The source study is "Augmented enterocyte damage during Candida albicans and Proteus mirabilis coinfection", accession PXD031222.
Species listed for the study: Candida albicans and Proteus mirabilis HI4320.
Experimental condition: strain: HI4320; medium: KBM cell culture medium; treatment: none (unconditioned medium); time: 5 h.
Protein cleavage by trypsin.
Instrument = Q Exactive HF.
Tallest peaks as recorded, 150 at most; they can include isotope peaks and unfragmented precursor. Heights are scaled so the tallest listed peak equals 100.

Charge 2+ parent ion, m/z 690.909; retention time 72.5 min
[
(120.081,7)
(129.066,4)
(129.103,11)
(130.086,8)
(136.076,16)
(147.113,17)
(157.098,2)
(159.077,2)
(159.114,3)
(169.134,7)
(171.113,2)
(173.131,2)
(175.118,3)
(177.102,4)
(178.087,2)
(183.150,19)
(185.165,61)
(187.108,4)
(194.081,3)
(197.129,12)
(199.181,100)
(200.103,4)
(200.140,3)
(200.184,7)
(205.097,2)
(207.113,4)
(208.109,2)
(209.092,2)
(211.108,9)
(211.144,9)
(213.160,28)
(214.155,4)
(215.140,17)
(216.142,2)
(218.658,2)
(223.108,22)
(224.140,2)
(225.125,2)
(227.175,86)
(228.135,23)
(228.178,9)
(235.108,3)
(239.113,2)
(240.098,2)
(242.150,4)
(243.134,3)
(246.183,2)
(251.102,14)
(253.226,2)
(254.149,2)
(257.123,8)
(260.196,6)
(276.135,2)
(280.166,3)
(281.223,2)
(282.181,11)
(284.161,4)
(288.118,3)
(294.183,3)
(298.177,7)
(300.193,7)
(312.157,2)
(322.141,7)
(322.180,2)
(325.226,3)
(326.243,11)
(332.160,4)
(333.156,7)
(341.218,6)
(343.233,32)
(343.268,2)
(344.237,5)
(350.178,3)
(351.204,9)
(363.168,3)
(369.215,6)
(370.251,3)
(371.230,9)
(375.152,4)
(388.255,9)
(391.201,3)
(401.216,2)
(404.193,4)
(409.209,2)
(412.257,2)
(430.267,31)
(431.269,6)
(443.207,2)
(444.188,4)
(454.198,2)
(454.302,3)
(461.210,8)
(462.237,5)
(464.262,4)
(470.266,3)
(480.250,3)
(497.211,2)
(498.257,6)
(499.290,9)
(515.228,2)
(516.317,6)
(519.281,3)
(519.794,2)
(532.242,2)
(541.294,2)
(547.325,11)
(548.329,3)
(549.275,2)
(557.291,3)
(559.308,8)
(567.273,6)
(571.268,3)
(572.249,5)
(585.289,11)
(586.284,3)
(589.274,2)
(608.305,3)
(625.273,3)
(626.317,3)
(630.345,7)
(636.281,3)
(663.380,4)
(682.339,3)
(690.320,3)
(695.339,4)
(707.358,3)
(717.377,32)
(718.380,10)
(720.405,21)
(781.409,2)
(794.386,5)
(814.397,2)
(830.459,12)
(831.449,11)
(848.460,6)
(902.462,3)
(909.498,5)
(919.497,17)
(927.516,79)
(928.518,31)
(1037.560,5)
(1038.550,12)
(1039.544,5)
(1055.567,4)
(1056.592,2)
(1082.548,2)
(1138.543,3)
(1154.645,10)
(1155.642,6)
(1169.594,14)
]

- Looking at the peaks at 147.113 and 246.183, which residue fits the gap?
  The gap is 99.070, which matches valine (V), residue mass 99.068.

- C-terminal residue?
  K, that is, lysine.

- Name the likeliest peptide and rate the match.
  IIVQPISAESPVK (near certain)

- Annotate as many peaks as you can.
  129.103 (y1-H2O) | 130.086 (y1-NH3) | 147.113 (y1) | 159.077 (int(SA)) | 169.134 (int(PV-CO)) | 183.150 (int(PI-CO)) | 197.129 (int(PV)) | 199.181 (a2) | 200.140 (int(VQ-CO)) | 200.184 (a2 isotope) | 211.144 (int(PI)) | 227.175 (b2) | 228.135 (int(VQ)) | 228.178 (b2 isotope) | 246.183 (y2) | 280.166 (int(PIS-H2O)) | 284.161 (int(SPV)) | 288.118 (int(SAE)) | 298.177 (int(PIS)) | 326.243 (b3) | 341.218 (int(IVQ)) | 343.233 (y3) | 344.237 (y3 isotope) | 369.215 (int(PISA)) | 375.152 (int(SAES)) | 412.257 (y4-H2O) | 430.267 (y4) | 431.269 (y4 isotope) | 454.302 (b4) | 464.262 (y9^2+) | 498.257 (int(PISAE)) | 519.281 (y10-H2O^2+) | 541.294 (y5-H2O) | 559.308 (y5) | 585.289 (int(PISAES)) | 630.345 (y6) | 717.377 (y7) | 718.380 (y7 isotope) | 830.459 (y8) | 909.498 (y9-H2O) | 927.516 (y9) | 928.518 (y9 isotope) | 1037.560 (y10-H2O) | 1038.550 (y10-NH3) | 1055.567 (y10) | 1154.645 (y11) | 1155.642 (y11 isotope)
Likely interfering peptide: IVSYAQGFQQLK, charge 2, m/z 691.38; its peaks: 213.160 (b2) | 260.196 (y2) | 300.193 (b3) | 388.255 (y3) | 516.317 (y4) | 663.380 (y5) | 720.405 (y6) | 848.460 (y7) | 919.497 (y8) | 1169.594 (y10)